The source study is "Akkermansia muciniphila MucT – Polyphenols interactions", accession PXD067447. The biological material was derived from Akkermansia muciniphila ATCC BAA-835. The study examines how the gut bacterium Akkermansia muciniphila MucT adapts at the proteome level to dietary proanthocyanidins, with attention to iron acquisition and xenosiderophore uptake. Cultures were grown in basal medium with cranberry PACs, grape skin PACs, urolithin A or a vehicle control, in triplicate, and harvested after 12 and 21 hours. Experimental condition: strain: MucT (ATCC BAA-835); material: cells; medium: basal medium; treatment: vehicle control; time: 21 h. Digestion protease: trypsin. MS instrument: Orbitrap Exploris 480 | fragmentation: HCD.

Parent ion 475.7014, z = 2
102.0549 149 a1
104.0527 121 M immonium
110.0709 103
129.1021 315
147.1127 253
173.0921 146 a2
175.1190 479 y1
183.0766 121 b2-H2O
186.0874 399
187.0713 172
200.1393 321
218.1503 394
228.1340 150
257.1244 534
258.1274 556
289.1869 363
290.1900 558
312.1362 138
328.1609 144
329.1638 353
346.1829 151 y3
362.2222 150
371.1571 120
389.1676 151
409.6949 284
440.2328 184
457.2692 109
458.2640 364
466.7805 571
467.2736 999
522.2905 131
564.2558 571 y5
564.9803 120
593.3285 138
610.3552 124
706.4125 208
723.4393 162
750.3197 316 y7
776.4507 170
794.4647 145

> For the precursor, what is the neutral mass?
Taking the proton mass 1.00728 off the m/z and then multiplying by 2 gives 949.388 Da.

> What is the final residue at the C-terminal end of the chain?
Arginine (R)

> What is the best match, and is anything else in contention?
EAGESMNGR 90%